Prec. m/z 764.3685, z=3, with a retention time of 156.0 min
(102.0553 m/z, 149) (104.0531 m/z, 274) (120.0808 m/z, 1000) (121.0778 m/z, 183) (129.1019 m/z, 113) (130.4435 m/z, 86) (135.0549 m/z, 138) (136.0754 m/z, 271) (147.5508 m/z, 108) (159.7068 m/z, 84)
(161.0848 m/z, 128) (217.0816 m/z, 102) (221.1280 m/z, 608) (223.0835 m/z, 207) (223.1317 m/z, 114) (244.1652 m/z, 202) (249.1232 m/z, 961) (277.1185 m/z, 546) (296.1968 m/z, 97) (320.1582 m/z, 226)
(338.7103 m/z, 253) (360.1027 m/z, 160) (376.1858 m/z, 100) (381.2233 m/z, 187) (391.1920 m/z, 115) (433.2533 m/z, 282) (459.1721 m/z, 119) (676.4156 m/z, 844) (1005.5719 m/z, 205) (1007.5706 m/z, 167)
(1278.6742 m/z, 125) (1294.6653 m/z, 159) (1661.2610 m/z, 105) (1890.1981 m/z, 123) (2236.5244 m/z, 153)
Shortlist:
1. FEVDDEVYGMTSEIPVVHPK - 0.90
Elemental formula: C103H155N23O34S | Theoretical neutral mass: 2290.0828 Da | Precursor error: +0.4 ppm | Share of listed intensity explained: 70% | Cleavages seen: 6 of 19 | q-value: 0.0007 | Protein's organism: Physcomitrium patens
Peak annotations:
immonium E: 102.0553
immonium M: 104.0531
immonium F: 120.0808
y1-H2O: 129.1019
immonium Y: 136.0754
internal SE: 217.0816
y2: 244.1652
a2: 249.1232
b2: 277.1185
internal PVV: 296.1968
internal VYG: 320.1582
y6++: 338.7103
internal DDE: 360.1027
b3: 376.1858
y3: 381.2233
internal PVVH: 433.2533
internal EVDD: 459.1721
y6: 676.4156
y9: 1005.5719

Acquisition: The sample material stems from Physcomitrium patens. Experimental condition: material: protonema; treatment: low light; mixed genotypes: wild type background (plastid roGFP2 sensor line) and gr1 knockout. The digestion used trypsin. Fragment spectra were generated by HCD and measured on Q Exactive.